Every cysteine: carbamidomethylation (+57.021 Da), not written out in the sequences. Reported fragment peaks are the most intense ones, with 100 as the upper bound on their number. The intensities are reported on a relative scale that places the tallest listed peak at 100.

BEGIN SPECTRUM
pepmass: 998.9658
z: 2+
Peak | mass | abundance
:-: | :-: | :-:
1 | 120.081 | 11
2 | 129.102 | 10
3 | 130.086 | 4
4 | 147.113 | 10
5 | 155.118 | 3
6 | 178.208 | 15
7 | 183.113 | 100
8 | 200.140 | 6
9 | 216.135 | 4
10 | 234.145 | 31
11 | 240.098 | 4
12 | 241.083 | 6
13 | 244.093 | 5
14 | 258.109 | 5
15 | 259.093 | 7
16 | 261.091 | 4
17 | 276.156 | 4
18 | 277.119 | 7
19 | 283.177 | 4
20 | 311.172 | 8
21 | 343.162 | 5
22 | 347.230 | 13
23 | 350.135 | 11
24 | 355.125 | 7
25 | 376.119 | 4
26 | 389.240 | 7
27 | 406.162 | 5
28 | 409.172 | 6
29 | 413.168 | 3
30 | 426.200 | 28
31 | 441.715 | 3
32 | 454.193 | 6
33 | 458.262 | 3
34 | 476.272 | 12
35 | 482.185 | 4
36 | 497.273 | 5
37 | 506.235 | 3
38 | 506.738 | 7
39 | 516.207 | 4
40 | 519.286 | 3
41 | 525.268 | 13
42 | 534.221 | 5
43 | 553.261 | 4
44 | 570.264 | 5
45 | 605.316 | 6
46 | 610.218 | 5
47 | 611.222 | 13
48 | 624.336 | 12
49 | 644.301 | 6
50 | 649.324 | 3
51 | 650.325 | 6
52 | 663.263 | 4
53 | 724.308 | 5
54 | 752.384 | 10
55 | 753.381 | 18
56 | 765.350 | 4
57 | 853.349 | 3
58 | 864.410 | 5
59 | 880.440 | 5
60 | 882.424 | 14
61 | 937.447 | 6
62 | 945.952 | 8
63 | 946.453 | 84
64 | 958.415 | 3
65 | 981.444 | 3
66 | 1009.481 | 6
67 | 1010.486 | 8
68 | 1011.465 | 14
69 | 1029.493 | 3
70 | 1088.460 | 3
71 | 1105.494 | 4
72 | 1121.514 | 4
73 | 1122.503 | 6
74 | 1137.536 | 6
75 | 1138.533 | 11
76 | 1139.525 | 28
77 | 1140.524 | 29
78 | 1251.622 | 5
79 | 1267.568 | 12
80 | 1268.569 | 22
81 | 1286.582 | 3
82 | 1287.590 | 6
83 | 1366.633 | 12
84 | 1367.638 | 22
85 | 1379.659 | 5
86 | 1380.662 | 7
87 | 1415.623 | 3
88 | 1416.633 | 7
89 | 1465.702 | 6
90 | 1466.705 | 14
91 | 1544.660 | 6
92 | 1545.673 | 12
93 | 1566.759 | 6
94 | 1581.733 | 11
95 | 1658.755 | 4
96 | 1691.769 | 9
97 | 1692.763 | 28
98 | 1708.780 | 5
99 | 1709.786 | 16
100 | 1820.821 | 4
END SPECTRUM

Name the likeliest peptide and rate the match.
- [Acetyl]-VM[Oxidation]QDVVEEEQFEEISK [very likely, 90%]

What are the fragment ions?
imm F 120.081, y1-H2O 129.102, y1-NH3 130.086, y1 147.113, y2-H2O 216.135, y2 234.145, y3 347.230, y4-H2O 458.262, y4 476.272, y5 605.316, y6 752.384, y7 880.440, y8 1009.481, y9-NH3 1121.514, y9 1138.533, y10 1267.568, y11 1366.633, y12 1465.702, y14-NH3 1691.769, y14 1708.780